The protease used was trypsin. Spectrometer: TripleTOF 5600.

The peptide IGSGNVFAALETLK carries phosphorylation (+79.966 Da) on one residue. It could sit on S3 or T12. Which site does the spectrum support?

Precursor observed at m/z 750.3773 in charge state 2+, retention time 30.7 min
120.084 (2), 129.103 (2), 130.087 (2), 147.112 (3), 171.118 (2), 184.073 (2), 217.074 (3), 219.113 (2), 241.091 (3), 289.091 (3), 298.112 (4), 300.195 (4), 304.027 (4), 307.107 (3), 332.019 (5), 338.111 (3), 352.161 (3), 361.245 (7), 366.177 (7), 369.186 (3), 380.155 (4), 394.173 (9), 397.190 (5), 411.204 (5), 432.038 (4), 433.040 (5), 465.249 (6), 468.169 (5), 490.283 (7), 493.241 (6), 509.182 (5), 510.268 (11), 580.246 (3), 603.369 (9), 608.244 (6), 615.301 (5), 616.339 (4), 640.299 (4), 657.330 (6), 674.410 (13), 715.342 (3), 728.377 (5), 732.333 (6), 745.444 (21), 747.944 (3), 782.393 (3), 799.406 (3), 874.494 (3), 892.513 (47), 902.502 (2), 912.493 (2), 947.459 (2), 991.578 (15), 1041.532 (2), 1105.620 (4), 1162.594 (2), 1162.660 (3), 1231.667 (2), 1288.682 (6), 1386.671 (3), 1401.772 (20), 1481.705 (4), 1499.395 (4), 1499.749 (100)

The modified site is S3, giving IGS[Phospho]GNVFAALETLK. Localization to S3 is in line with y_7+ at 745.444, y_8+ at 892.513 and y_9+ at 991.578; localization to T12 is not.

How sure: 0.99
Annotated peaks: 120.08 is imm. F | 129.10 is y_1-H2O+ | 130.09 is y_1-NH3+ | 147.11 is y_1+ | 219.11 is internal-FA | 338.11 is b_3+ | 361.25 is y_3+ | 411.20 is b_5-H3PO4+ | 490.28 is y_4+ | 509.18 is b_5+ | 510.27 is b_6-H3PO4+ | 580.25 is a_6+ | 603.37 is y_5+ | 608.24 is b_6+ | 616.34 is y_12-H3PO4++ | 657.33 is b_7-H3PO4+ | 674.41 is y_6+ | 728.38 is b_8-H3PO4+ | 745.44 is y_7+ | 799.41 is b_9-H3PO4+ | 874.49 is y_8-H2O+ | 892.51 is y_8+ | 912.49 is b_10-H3PO4+ | 991.58 is y_9+ | 1041.53 is b_11-H3PO4+ | 1105.62 is y_10+ | 1162.66 is y_11+ | 1231.67 is y_12-H3PO4+ | 1288.68 is y_13-H3PO4+ | 1386.67 is y_13+ | 1499.75 is parent+